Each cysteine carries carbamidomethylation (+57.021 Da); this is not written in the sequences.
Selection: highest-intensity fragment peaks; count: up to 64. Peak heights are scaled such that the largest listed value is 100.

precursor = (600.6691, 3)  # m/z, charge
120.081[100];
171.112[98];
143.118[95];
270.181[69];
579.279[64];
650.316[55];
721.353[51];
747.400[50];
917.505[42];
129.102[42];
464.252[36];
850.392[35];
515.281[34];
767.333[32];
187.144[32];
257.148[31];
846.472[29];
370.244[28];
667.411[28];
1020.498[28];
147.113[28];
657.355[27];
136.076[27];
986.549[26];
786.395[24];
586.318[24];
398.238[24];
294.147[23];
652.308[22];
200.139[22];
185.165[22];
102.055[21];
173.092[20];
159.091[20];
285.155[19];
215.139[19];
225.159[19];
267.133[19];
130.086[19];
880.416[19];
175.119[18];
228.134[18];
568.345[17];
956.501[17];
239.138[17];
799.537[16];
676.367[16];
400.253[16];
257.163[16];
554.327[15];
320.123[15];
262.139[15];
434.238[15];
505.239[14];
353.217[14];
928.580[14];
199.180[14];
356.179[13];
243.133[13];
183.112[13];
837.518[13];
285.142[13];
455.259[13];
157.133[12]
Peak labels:
102.06	E immonium
129.10	y1-H2O
130.09	y1-NH3
143.12	a2
147.11	y1
171.11	b2
228.13	internal IGG
270.18	b3
285.16	internal IGGG
294.15	y2
400.25	y4-CH4SO
464.25	y4
515.28	y5-CH4SO
554.33	b7
579.28	y5
586.32	y6-CH4SO
650.32	y6
657.36	y7-CH4SO
667.41	b8
721.35	y7
786.40	y8-CH4SO
837.52	b10
850.39	y8
956.50	y10-CH4SO
1020.50	y10
Possible sequences:
1. AVVIGGGLLGLEAAN[+0.9840]GLM[+15.9949]K (secure, 99%)
PTMs: deamidation on N15 and oxidation on M18
Theoretical neutral mass: 1798.9863 Da
Error: -0.4 ppm
Intensity explained: 51%
Backbone bonds with an ion: 13 of 18
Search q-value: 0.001
Observed mass: 1798.985 Da

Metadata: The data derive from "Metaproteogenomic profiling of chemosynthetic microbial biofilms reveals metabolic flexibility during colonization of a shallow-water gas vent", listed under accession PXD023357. Conditions of this sample: organism: microbial mat metagenome (Epsilon- and Gammaproteobacteria); material: filamentous microbial biofilm; setting: shallow-water marine gas vent, about 3 m depth; extract: total protein, Laemmli buffer and urea, in-gel trypsin digest; method: label-free nanoLC-MS/MS, C18, Q Exactive HF, data-dependent acquisition. Proteins were subjected to digestion with trypsin.